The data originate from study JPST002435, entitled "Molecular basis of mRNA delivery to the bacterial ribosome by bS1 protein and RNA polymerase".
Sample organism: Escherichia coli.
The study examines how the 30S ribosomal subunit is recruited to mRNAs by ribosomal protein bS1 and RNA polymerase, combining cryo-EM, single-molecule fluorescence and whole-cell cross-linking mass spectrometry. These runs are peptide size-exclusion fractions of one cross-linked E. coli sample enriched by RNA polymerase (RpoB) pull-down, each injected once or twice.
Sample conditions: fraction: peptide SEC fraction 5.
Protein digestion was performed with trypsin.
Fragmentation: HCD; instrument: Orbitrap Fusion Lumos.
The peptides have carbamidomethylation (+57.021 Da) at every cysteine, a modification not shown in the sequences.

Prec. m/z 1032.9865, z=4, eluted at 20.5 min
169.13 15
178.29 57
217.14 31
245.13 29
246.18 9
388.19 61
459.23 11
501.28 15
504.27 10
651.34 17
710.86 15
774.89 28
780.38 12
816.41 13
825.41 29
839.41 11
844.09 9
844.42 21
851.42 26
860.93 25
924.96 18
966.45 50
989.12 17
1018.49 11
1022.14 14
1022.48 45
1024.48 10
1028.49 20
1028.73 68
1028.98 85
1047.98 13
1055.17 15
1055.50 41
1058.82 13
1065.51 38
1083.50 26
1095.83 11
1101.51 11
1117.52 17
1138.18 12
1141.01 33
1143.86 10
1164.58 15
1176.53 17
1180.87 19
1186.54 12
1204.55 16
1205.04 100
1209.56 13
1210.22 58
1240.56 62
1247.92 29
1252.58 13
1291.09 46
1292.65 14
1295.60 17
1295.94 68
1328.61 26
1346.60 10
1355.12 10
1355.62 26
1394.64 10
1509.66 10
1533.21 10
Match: LME(+14.02)IAQQQHAQQQTAGADASANNAKDDDVVDAEFEEVK (prob. 0.90)
Mods: methylation on E3; Formula: C171H270N50O67S; Calculated monoisotopic mass: 4127.8978 Da; Error: +4.6 ppm; Backbone bonds with an ion: 25 of 37; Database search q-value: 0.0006; From protein: Chaperone protein DnaK (dnaK, P0A6Z0); Taxon: Escherichia coli; Precursor neutral mass: 4127.917 Da; Residues the ladder does not order: L1-M2, Q7-A10, S20-K25, V37-K38
Peak annotations:
- a2, 217.14
- b2, 245.13
- y2, 246.18
- b3, 388.19
- internal ME(+14.02)IA, 459.23
- b4, 501.28
- y4, 504.27
- y5, 651.34
- b12++, 710.86
- b13++, 774.89
- y6, 780.38
- b14-H2O++, 816.41
- b14++, 825.41
- y7, 851.42
- b15++, 860.93
- b17++, 924.96
- y8, 966.45
- b28+++, 989.12
- b29+++, 1022.14
- b29+++ 13C, 1022.48
- precursor-H2O++++, 1028.49
- precursor-NH3++++, 1028.73
- precursor-NH3++++ 13C, 1028.98
- y19++, 1047.98
- b30+++, 1055.17
- b30+++ 13C, 1055.50
- y9, 1065.51
- y20++, 1083.50
- y21++, 1141.01
- y32+++, 1143.86
- b10, 1164.58
- y22++, 1176.53
- y33+++, 1186.54
- y23++, 1205.04
- y34+++, 1210.22
- y24++, 1240.56
- y35+++, 1247.92
- y25++, 1291.09
- b11, 1292.65
- y36+++, 1295.60
- y36+++ 13C, 1295.94
- y26-NH3++, 1346.60
- y26++, 1355.12
- y26++ 13C, 1355.62
- y12, 1394.64
- y13, 1509.66